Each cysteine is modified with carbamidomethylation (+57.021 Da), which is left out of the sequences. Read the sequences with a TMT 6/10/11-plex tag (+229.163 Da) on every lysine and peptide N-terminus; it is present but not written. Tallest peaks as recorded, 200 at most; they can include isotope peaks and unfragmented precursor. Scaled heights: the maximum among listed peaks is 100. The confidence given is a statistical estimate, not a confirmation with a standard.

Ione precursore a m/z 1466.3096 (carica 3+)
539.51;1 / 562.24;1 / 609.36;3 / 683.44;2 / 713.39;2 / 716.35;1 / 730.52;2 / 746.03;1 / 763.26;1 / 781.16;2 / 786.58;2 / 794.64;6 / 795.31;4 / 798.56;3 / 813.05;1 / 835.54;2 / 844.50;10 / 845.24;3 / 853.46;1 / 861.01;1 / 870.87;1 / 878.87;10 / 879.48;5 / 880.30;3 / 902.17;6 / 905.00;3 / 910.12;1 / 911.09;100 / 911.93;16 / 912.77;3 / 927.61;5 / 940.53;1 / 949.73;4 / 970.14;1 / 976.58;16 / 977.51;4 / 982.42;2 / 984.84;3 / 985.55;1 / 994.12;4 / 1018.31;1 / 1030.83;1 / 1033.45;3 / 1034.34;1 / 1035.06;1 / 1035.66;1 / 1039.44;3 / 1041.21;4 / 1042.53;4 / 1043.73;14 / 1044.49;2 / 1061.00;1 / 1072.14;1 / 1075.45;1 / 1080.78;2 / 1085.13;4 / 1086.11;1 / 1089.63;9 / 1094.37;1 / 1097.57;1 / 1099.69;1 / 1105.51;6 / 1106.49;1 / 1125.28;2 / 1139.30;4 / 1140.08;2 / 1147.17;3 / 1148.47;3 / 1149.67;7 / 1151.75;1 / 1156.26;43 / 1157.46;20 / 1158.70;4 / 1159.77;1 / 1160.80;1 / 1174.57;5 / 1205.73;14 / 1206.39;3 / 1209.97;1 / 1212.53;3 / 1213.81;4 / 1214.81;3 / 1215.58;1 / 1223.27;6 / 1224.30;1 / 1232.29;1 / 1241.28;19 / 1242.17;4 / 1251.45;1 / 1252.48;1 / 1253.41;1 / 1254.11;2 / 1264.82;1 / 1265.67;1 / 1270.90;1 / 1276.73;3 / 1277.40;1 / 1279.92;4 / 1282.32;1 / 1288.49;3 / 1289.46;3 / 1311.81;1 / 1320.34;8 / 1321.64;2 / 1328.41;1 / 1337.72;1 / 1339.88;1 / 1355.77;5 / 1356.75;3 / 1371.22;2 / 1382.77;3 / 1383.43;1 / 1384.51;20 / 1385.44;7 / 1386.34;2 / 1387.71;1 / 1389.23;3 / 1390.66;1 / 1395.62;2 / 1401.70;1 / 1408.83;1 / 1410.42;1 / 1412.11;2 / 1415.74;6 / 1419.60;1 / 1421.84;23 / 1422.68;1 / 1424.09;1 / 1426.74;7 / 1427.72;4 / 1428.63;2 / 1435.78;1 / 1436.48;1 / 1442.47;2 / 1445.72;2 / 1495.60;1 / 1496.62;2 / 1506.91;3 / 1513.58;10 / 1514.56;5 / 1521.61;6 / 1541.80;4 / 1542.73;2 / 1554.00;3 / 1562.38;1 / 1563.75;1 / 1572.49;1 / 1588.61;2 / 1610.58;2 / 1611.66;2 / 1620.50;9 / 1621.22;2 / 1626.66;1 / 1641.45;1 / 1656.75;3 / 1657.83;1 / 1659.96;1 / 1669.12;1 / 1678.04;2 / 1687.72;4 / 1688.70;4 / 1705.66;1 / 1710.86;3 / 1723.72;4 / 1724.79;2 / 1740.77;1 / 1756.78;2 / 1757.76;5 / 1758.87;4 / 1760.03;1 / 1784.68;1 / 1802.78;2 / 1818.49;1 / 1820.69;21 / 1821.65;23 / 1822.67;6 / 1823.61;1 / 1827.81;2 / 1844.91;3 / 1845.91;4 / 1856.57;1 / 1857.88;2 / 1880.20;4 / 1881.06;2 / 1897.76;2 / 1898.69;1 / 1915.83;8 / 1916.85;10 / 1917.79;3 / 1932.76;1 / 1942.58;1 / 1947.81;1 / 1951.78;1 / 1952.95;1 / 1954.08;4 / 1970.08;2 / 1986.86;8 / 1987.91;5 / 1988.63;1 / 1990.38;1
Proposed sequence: LGLGIDEDDPTADDTSAAVTEEMPPLEGDDDTSRM[Oxidation]EEVD selected as M+1 (prob. 90%)
Mods: oxidation on M35 | Bonds covered: 20 of 38 | Source protein: Heat shock protein HSP 90-alpha (HSP90AA1, P07900) | Protein positions: 694-732 | Protein's organism: Homo sapiens | Precursor neutral mass: 4395.907 Da (M+1 peak)
Marked peaks:
y16^2+: 911.09
y20^2+: 1156.26
y16 M+1: 1821.65
y16: 1820.69
y12: 1384.51
y22^2+: 1241.28
y17^2+: 976.58
y21^2+: 1205.73
b19^2+: 1043.73
b17 M+1: 1916.85
y13: 1513.58
y30^2+: 1620.50
b18: 1986.86
b17: 1915.83
y12 M+1: 1385.44
b12: 1426.74
y19^2+: 1105.51
b15: 1757.76
b18 M+1: 1987.91
b7: 927.61
y13 M+1: 1514.56
b11: 1355.77
b12 M+1: 1427.72
b16 M+1: 1845.91
y15: 1723.72
b15 M+1: 1758.87
b13: 1541.80
b8: 1042.53
b16: 1844.91
b14: 1656.75
b11 M+1: 1356.75
b23^2+: 1288.49
b6: 798.56
y10: 1212.53
b13 M+1: 1542.73
y16-H2O: 1802.78
y15 M+1: 1724.79
b14 M+1: 1657.83

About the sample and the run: The specimen is from Homo sapiens. enzyme=trypsin. MS2 spectra: CID, acquired on Orbitrap Fusion Lumos. Fragment m/z values are accurate only to about 0.5.